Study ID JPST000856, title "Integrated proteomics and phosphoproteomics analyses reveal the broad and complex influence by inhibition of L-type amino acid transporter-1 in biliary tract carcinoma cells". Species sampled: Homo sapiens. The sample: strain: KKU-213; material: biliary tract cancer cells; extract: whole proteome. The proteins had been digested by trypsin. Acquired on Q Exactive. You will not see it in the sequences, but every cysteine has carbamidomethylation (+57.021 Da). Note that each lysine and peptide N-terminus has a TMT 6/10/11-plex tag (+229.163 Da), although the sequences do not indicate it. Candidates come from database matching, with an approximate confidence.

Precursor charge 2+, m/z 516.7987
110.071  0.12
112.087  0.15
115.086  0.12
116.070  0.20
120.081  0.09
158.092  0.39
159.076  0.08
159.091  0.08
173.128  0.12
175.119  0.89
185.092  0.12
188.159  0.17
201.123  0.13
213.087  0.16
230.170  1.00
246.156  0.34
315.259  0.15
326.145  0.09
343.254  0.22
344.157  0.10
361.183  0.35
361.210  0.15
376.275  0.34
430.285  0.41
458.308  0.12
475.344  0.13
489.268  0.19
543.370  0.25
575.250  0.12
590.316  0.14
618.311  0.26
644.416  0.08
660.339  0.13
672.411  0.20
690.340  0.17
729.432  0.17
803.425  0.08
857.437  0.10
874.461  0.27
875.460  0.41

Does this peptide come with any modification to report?
The answer is no.

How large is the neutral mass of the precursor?
Result 1031.583 Da; calc: (m/z − 1.00728) × 2.

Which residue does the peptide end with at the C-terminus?
Arginine, i.e. R.

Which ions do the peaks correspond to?
y1 at 175.12, y3 at 361.18, y6 at 690.34, b1 at 343.25, b2 at 430.29, b3 at 543.37, b4 at 672.41, b5 at 729.43, y1-NH3 at 158.09, y3-NH3 at 344.16, a1 at 315.26, a4 at 644.42, immonium R-NH3 at 112.09, tag ion at 230.17

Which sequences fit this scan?
1. LSLEGER (confidence 95%)

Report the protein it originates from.
Nuclear pore complex protein Nup214 (NUP214, P35658), residues 420 to 426.

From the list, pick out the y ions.
y1, y3 and y6.